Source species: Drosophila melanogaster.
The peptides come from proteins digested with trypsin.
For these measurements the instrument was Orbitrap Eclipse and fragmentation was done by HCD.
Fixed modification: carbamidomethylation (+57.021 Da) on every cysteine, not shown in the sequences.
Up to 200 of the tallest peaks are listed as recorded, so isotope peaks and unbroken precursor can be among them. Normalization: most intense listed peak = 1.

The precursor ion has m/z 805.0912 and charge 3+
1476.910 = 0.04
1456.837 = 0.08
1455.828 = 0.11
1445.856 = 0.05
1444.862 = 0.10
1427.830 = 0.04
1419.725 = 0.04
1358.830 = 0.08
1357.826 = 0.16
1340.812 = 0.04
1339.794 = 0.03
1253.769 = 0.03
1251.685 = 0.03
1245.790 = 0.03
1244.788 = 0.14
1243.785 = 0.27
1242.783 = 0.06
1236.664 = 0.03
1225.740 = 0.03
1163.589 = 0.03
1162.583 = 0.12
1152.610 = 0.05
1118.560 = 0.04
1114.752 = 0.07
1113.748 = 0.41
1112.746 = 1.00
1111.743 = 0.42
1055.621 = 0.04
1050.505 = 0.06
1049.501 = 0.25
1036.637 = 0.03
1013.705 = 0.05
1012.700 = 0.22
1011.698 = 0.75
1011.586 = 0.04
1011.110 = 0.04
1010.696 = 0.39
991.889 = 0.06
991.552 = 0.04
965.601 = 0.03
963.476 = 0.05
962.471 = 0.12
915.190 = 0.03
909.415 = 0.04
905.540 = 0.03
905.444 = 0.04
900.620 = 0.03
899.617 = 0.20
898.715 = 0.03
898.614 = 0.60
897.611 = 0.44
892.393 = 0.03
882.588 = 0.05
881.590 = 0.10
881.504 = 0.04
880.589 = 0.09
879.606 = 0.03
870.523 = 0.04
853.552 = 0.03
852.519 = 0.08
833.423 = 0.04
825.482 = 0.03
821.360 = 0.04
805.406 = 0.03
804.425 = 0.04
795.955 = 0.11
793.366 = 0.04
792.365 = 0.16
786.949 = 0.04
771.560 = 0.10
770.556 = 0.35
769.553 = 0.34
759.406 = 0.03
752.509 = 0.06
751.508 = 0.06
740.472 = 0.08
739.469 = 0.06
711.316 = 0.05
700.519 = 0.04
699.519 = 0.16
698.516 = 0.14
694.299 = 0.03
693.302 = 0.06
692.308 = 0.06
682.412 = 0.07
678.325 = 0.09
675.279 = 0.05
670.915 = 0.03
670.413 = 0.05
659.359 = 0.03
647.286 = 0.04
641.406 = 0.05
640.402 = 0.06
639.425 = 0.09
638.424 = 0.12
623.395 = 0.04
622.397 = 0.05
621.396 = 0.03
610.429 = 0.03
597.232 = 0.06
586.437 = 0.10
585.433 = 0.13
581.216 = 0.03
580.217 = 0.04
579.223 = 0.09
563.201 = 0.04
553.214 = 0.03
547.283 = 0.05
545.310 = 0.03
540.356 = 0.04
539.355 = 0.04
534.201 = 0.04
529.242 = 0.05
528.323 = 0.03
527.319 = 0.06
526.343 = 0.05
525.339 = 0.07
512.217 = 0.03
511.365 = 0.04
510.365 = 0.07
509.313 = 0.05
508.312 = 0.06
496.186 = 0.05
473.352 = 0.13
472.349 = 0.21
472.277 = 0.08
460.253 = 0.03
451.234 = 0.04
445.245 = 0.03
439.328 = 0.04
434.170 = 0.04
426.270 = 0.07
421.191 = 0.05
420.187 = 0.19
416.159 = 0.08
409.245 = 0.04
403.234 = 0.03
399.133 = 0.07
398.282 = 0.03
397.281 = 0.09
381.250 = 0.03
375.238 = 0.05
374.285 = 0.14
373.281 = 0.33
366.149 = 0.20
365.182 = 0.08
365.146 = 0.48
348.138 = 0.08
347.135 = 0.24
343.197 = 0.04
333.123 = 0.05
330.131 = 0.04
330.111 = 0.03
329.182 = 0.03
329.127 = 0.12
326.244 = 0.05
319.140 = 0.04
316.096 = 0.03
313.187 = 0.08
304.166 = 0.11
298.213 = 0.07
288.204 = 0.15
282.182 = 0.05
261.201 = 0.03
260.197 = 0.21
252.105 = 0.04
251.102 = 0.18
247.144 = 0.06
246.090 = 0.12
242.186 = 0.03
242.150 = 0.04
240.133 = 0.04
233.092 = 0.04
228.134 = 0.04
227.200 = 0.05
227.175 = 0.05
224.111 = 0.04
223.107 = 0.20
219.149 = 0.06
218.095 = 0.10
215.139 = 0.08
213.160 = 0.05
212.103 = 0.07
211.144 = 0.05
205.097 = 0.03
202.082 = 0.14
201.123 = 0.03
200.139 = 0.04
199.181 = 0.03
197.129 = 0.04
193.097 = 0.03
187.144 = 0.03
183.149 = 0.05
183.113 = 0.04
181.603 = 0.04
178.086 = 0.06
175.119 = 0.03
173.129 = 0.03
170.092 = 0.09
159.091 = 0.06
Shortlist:
1. VFGVFFPTVTGVLSGINMSGDLR (confidence 90%)
Modifications: none
Molecular formula: C111H173N27O31S
Calculated mass: 2412.2512 Da
Backbone bonds with an ion: 15 of 22
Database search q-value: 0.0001
Stretches of unproven order: V1-F2, F5-V9, T10-G11, G20-D21
Peaks accounted for: y1 175.119; a2 219.149; b2 247.144; y2 288.204; b3 304.166; a4 375.238; b4 403.234; y4 460.253; y5 547.283; y6 678.325; y7 792.365; y7 isotope 793.366; y8 905.444; y9 962.471; y9 isotope 963.476; y10 1049.501; y10 isotope 1050.505; b11 1152.610; y11 1162.583; y11 isotope 1163.589; b12 1251.685; y14 1419.725
Likely also present: YSNMTLQALLVLLK, charge 2, m/z 803.97; its peaks: b2 251.102; y2 260.197; b3 365.146; y3 373.281; y4 472.349; b4 496.186; y5 585.433; b5 597.232; y6 698.516; y7 769.553; y8 897.611; b8 909.415; y9 1010.696; y10 1111.743; y11 1242.783